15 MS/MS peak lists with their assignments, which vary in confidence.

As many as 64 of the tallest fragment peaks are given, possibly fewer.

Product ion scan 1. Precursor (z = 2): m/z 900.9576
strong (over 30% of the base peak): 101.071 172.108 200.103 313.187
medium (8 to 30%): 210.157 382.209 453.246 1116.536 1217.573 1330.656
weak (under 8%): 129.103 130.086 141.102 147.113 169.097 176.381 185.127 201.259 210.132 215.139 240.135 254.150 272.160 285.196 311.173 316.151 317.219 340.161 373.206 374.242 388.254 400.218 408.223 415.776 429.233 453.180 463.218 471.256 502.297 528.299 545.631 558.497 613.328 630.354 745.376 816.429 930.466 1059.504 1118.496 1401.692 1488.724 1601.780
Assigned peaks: 147.11 y1 +K | 317.22 y3 +GI | 388.25 y4 +A | 502.30 y5 +N | 630.35 y6 +Q | 745.38 y7 +D | 816.43 y8 +A | 930.47 y9 +N | 1059.50 y10 +E | 1116.54 y11 +G | 1217.57 y12 +T | 1330.66 y13 +L | 1401.69 y14 +A | 1488.72 y15 +S | 200.10 b2 +(cam)-AA | 313.19 b3 +I | 400.22 b4 +S | 471.26 b5 +A | 129.10 y1-H2O | 130.09 y1-NH3 | 613.33 y6-NH3 | 382.21 b4-H2O | 453.25 b5-H2O | 101.07 a1 | 172.11 a2 | 285.20 a3 | 185.13 internal AI | 215.14 internal LT | 254.15 internal AIS-H2O | 272.16 internal AIS | 373.21 internal SALT
First choice: (cam)-AAISALTGENADQNAGIK [likely, 70%]

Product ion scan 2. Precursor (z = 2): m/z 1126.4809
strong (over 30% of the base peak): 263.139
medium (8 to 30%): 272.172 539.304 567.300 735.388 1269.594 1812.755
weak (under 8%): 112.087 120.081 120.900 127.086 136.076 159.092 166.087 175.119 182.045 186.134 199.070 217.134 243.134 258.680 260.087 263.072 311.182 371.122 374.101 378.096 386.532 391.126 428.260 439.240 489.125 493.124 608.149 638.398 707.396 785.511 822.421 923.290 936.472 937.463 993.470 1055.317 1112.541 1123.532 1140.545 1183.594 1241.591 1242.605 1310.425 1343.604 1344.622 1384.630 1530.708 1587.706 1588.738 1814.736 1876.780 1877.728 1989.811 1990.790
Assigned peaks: 166.09 y1 +F | 263.14 y2 +P | 311.18 b2 +(cam)-RP | 439.24 b3 +Q | 567.30 b4 +Q | 735.39 b6 +PA | 822.42 b7 +S | 936.47 b8 +N | 1140.55 b10 +GF | 1269.59 b11 +E | 1384.63 b12 +D | 1989.81 b17 | 1123.53 b10-NH3 | 186.13 a1 | 539.30 a4 | 707.40 a6 | 378.10 internal DM(ox)D | 493.12 internal DM(ox)DD | 112.09 immonium R-NH3 | 120.08 immonium F
First choice: (cam)-RPQQPASNGFEDM(ox)DDDIPF [likely, 75%]

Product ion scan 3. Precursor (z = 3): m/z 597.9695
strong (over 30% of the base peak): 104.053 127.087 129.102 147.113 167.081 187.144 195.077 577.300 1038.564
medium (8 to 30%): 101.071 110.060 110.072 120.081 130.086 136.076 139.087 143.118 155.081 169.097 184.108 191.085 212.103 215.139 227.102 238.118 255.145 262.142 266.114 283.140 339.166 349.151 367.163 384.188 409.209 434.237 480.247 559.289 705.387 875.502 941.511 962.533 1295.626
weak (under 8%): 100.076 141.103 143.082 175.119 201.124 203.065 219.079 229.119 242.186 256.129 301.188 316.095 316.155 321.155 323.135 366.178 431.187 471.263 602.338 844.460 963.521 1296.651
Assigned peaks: 147.11 y1 +K | 262.14 y2 +D | 409.21 y3 +F | 480.25 y4 +A | 577.30 y5 +P | 705.39 y6 +K | 875.50 y8 +GL | 962.53 y9 +S | 1295.63 y12 +DSM | 155.08 b1 +(+26)-Q | 212.10 b2 +G | 283.14 b3 +A | 384.19 b4 +T | 129.10 y1-H2O | 130.09 y1-NH3 | 559.29 y5-H2O | 195.08 b2-NH3 | 266.11 b3-NH3 | 366.18 b4-H2O | 367.16 b4-NH3 | 127.09 a1 | 184.11 a2 | 255.15 a3 | 141.10 internal PA-CO | 169.10 internal PA | 187.14 internal TL-CO | 191.09 internal SM-CO | 201.12 internal LD-CO | 203.07 internal DS | 215.14 internal TL | 219.08 internal SM | 229.12 internal LD | 242.19 internal LK | 101.07 immonium Q | 104.05 immonium M | 120.08 immonium F
First choice: (+26)-QGATLDSMSGLKPAFDK [very likely, 85%]
Mods: an acetaldehyde adduct on the N-terminus
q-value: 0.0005
Protein: Acetyl-CoA acetyltransferase (phaA, P14611)

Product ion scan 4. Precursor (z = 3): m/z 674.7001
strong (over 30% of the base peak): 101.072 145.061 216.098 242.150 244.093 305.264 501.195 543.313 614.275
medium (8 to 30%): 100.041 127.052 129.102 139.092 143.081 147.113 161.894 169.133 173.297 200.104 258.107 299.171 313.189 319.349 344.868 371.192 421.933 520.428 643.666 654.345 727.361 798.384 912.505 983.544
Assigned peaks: 147.11 y1 +K | 543.31 y5 | 912.51 y9 | 983.54 y10 +A | 244.09 b2 +(cam)-DA | 501.20 b4 +QE | 614.28 b5 +L | 727.36 b6 +L | 798.38 b7 +A | 129.10 y1-H2O | 654.35 y6-NH3 | 145.06 a1 | 216.10 a2 | 143.08 internal AA | 200.10 internal AQ | 242.15 internal IQ | 258.11 internal QE | 299.17 internal AVQ | 313.19 internal AIQ | 371.19 internal QEL | 101.07 immonium Q
First choice: (cam)-DAQELLAIQAAAVQPVAEK [likely, 65%]; or D(cam)AQELLAIQAAAVQPVAEK [long shot, 5%]

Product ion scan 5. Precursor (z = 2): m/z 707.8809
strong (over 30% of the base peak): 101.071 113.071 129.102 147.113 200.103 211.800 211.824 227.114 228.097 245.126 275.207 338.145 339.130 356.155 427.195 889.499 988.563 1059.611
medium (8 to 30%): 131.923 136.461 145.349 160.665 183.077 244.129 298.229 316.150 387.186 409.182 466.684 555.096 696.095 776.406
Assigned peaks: 147.11 y1 +K | 275.21 y2 +K | 776.41 y7 | 889.50 y8 +I | 988.56 y9 +V | 1059.61 y10 +A | 228.10 b2 +(+26)-NS | 356.16 b3 +Q | 427.20 b4 +A | 129.10 y1-H2O | 338.15 b3-H2O | 339.13 b3-NH3 | 409.18 b4-H2O | 113.07 a1 | 200.10 a2 | 244.13 internal DK | 316.15 internal IDS | 387.19 internal DSIA | 101.07 immonium Q
First choice: (+26)-NSQAVIDSIADKK [likely, 80%]

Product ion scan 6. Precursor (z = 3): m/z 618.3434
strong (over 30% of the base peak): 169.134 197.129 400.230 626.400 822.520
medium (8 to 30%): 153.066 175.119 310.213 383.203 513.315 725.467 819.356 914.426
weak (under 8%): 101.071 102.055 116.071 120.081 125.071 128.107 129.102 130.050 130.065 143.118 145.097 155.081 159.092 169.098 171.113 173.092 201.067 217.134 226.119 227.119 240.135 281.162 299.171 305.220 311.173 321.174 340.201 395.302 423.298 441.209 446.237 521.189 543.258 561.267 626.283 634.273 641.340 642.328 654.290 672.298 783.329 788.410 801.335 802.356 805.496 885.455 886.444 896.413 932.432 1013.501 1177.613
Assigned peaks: 175.12 y1 +R | 400.23 y3 +PQ | 513.32 y4 +I | 626.40 y5 +L | 725.47 y6 +V | 822.52 y7 +P | 299.17 b3 +(ac)-AGK | 446.24 b4 +F | 561.27 b5 +D | 819.36 b7 +EE | 932.43 b8 +I | 383.20 y3-NH3 | 805.50 y7-NH3 | 153.07 b2-H2O | 281.16 b3-H2O | 543.26 b5-H2O | 672.30 b6-H2O | 801.34 b7-H2O | 914.43 b8-H2O | 1013.50 b9-H2O | 169.13 internal VP-CO | 197.13 internal VP | 226.12 internal PQ | 310.21 internal IVP | 423.30 internal PVLI | 521.19 internal FDEE | 101.07 immonium Q | 102.06 immonium E | 120.08 immonium F
First choice: (ac)-AGKFDEEIVPVLIPQR [very likely, 85%]
Mods: acetylation on the N-terminus
Chemical formula: C85H137N21O25
Protein: Acetyl-CoA acetyltransferase (phaA, P14611)

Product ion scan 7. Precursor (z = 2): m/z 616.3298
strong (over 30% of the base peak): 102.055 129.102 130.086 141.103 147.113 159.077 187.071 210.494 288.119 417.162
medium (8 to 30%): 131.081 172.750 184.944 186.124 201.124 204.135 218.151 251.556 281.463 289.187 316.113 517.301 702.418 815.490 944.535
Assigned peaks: 147.11 y1 +K | 218.15 y2 +A | 289.19 y3 +A | 517.30 y5 +VE | 702.42 y6 +K(cam) | 815.49 y7 +I | 944.54 y8 +E | 159.08 b2 +TG | 288.12 b3 +E | 417.16 b4 +E | 129.10 y1-H2O | 130.09 y1-NH3 | 201.12 y2-NH3 | 131.08 a2 | 187.07 internal GE | 316.11 internal GEE | 102.06 immonium E
First choice: TGEEIK(cam)VEAAK [likely, 70%]

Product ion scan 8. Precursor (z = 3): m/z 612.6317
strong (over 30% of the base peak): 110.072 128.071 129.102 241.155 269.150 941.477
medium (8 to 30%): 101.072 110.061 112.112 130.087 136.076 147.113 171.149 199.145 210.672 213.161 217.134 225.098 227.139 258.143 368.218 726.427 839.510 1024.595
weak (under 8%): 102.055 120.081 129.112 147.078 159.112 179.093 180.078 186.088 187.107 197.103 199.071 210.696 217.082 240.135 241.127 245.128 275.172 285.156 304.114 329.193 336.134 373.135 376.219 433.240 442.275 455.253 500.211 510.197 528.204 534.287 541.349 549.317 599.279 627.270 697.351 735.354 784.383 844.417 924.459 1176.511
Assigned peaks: 147.11 y1 +K | 275.17 y2 +Q | 376.22 y3 +T | 433.24 y4 +G | 534.29 y5 +T | 697.35 y6 +Y | 844.42 y7 +F | 941.48 y8 +P | 269.15 b2 +(+26)-IE | 368.22 b3 +V | 455.25 b4 +S | 129.10 y1-H2O | 130.09 y1-NH3 | 258.14 y2-NH3 | 112.11 a1 | 241.16 a2 | 159.11 internal VS-CO | 187.11 internal VS | 197.10 internal SH-CO | 199.07 internal SE-H2O | 217.08 internal SE | 217.13 internal PF-CO | 225.10 internal SH | 245.13 internal PF | 304.11 internal SSE | 101.07 immonium Q | 102.06 immonium E | 110.07 immonium H | 120.08 immonium F | 136.08 immonium Y
First choice: (+26)-IEVSSESHPFYTGTQK [very likely, 85%]
Mods: an acetaldehyde adduct on the N-terminus
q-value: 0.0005
Protein: Large ribosomal subunit protein bL31B (rpmE2, Q0K929)

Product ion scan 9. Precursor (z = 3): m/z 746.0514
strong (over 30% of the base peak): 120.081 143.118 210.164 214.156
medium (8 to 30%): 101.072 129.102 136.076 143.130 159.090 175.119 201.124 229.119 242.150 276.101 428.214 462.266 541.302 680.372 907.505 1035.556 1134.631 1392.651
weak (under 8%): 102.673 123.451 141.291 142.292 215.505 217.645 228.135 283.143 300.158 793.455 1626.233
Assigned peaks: 175.12 y1 +R | 462.27 y4 +SLS | 680.37 y6 +AF | 793.46 y7 +I | 907.51 y8 +N | 1035.56 y9 +Q | 1134.63 y10 +V | 242.15 b2 +(cam)-LA | 428.21 b4 +GE | 541.30 b5 +L | 143.12 a1 | 214.16 a2 | 201.12 internal SL | 228.14 internal QV | 276.10 internal QM(ox) | 300.16 internal GEL | 101.07 immonium Q | 120.08 immonium F
First choice: (cam)-LAGELASQM(ox)QVQNIAFSLSR [likely, 70%]

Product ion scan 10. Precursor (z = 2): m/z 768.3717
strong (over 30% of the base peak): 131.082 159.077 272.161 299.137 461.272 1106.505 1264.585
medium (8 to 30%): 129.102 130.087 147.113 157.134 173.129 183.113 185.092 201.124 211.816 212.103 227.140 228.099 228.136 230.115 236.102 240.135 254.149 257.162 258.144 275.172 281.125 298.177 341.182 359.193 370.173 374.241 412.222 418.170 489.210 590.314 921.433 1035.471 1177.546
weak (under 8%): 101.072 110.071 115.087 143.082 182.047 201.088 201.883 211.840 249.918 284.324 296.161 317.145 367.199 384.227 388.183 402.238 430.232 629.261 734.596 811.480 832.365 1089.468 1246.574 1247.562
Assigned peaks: 147.11 y1 +K | 275.17 y2 +Q | 374.24 y3 +V | 461.27 y4 +S | 590.31 y5 +E | 921.43 y8 +N(-nh3)AY | 1035.47 y9 +N | 1106.51 y10 +A | 1177.55 y11 +A | 1264.59 y12 +S | 159.08 b2 +SA | 272.16 b3 +I | 359.19 b4 +S | 430.23 b5 +A | 129.10 y1-H2O | 130.09 y1-NH3 | 257.16 y2-H2O | 258.14 y2-NH3 | 1246.57 y12-H2O | 1247.56 y12-NH3 | 254.15 b3-H2O | 341.18 b4-H2O | 412.22 b5-H2O | 131.08 a2 | 402.24 a5 | 115.09 internal AA-CO | 143.08 internal AA | 173.13 internal IS-CO | 183.11 internal IS-H2O | 201.12 internal IS | 212.10 internal SAA-H2O | 228.14 internal VQ | 230.12 internal SAA | 101.07 immonium Q
First choice: SAISAANN(-nh3)AYESVQK [likely, 65%]; or SAISAAN(-nh3)NAYESVQK [long shot, 5%]

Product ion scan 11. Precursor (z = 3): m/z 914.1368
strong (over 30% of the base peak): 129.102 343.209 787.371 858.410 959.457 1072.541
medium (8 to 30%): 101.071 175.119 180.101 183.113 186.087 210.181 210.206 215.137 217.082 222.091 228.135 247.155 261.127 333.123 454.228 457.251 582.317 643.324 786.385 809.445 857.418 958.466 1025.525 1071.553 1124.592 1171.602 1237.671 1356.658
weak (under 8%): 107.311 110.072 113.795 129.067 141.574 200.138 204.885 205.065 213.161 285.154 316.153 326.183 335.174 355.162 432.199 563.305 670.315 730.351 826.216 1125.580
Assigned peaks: 175.12 y1 +R | 343.21 y3 +PA | 457.25 y4 +N | 643.32 y6 +GQ(deam) | 730.35 y7 +S | 787.37 y8 +G | 858.41 y9 +A | 959.46 y10 +T | 1072.54 y11 +L | 1171.60 y12 +V | 129.07 b2 +AG | 228.14 b3 +V | 582.32 b6 +KPE | 809.45 b8 +QV | 1025.53 b10 +SE | 1124.59 b11 +V | 1237.67 b12 +I | 326.18 y3-NH3 | 101.07 a2 | 200.14 a3 | 186.09 internal GQ | 205.07 internal M(ox)G | 213.16 internal VI | 215.14 internal LT | 217.08 internal SE | 261.13 internal IM(ox) | 285.15 internal GQV | 316.15 internal VSE | 333.12 internal M(ox)GQ | 355.16 internal PEQ | 454.23 internal PEQV
First choice: AGVKPEQVSEVIM(ox)GQVLTAGSGQ(deam)NPAR [likely, 80%]; or AGVKPEQVSEVIM(ox)GQVLTAGSGQN(deam)PAR [long shot, 15%]
Protein: Acetyl-CoA acetyltransferase (phaA, P14611)

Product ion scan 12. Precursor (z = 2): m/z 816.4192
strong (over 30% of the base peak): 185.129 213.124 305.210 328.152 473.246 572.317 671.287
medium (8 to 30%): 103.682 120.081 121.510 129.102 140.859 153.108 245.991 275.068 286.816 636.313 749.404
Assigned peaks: 636.31 y6 | 749.40 y7 +L | 213.12 b2 +(+26)-VS | 328.15 b3 +D | 671.29 b6 +IDD | 473.25 y5-CH4SO | 572.32 y6-CH4SO | 185.13 a2
First choice: (+26)-VSDIDDVILVGGM(ox)TR [toss-up, 40%]

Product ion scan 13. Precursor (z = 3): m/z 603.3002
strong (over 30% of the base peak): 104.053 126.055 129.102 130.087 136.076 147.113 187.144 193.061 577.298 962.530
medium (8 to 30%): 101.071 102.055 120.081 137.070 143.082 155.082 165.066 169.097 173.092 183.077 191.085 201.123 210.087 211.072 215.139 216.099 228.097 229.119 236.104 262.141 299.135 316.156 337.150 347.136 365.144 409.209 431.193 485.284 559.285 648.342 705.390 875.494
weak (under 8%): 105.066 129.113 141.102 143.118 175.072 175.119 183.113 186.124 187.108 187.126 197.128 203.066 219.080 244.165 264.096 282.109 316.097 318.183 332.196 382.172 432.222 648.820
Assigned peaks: 147.11 y1 +K | 262.14 y2 +D | 409.21 y3 +F | 577.30 y5 +PA | 705.39 y6 +K | 875.49 y8 +GL | 962.53 y9 +S | 228.10 b2 +(ac)-QG | 299.14 b3 +A | 129.10 y1-H2O | 130.09 y1-NH3 | 559.29 y5-H2O | 210.09 b2-H2O | 211.07 b2-NH3 | 282.11 b3-NH3 | 382.17 b4-H2O | 143.08 a1 | 431.19 internal PAFD | 101.07 immonium Q | 104.05 immonium M | 120.08 immonium F
First choice: (ac)-QGATLDSMSGLKPAFDK [likely, 75%]

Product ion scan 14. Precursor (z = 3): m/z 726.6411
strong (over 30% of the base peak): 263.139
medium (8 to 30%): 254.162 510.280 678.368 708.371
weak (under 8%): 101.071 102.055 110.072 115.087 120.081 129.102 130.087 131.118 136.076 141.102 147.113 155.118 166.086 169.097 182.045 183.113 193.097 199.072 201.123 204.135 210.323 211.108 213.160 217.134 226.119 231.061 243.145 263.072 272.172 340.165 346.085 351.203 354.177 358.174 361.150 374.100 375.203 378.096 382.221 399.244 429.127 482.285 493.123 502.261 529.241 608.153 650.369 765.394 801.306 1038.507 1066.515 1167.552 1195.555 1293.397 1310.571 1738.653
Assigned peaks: 166.09 y1 +F | 263.14 y2 +P | 254.16 b2 +RP | 382.22 b3 +Q | 510.28 b4 +Q | 678.37 b6 +PA | 765.39 b7 +S | 1066.52 b10 +N(-nh3)GF | 1195.56 b11 +E | 1310.57 b12 +D | 482.29 a4 | 650.37 a6 | 1038.51 a10 | 1167.55 a11 | 141.10 internal PA-CO | 169.10 internal PA | 226.12 internal PQ | 231.06 internal DD | 263.07 internal DM(ox) | 354.18 internal PQQ | 378.10 internal DM(ox)D | 493.12 internal DM(ox)DD | 101.07 immonium Q | 102.06 immonium E | 120.08 immonium F
First choice: RPQQPASN(-nh3)GFEDM(ox)DDDIPF [likely, 70%]

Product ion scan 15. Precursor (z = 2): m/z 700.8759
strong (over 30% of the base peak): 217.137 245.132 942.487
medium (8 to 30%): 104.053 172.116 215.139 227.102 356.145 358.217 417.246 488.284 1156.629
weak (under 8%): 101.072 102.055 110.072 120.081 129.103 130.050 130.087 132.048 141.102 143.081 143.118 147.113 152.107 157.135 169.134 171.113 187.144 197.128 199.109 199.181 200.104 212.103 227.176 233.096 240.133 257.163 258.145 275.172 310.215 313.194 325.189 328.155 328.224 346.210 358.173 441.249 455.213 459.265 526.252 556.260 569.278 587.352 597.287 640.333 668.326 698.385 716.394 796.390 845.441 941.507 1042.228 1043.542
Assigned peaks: 147.11 y1 +K | 275.17 y2 +Q | 346.21 y3 +A | 417.25 y4 +A | 488.28 y5 +A | 587.35 y6 +V | 716.39 y7 +Q(deam) | 845.44 y8 +E | 942.49 y9 +P | 1043.54 y10 +T | 1156.63 y11 +L | 245.13 b2 +MI | 358.22 b3 +L | 459.27 b4 +T | 129.10 y1-H2O | 130.09 y1-NH3 | 257.16 y2-H2O | 258.15 y2-NH3 | 796.39 b7-H2O | 217.14 a2 | 143.08 internal AA | 143.12 internal VA-CO | 171.11 internal VA | 187.14 internal LT-CO | 197.13 internal LT-H2O | 199.11 internal TP | 199.18 internal IL-CO | 200.10 internal AQ | 215.14 internal LT | 227.10 internal PE | 227.18 internal IL | 310.22 internal ILT-H2O | 328.22 internal ILT | 356.15 internal PEQ(deam) | 455.21 internal PEQ(deam)V | 526.25 internal PEQ(deam)VA | 597.29 internal PEQ(deam)VAA | 101.07 immonium Q | 102.06 immonium E | 104.05 immonium M
First choice: MILTPEQ(deam)VAAAQK [near certain, 99%]
Mods: deamidation on Q7
Chemical formula: C61H105N15O20S
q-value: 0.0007
Protein: Phasin (phaP1, Q0KBV4)

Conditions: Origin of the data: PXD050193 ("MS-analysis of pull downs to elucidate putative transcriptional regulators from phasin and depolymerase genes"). Source organism: Cupriavidus necator H16. Proteins were proteolysed with trypsin. For these measurements the instrument was Q Exactive HF. These are deconvoluted peaks, so an ion of higher charge, the precursor included, can appear at its 1+ m/z.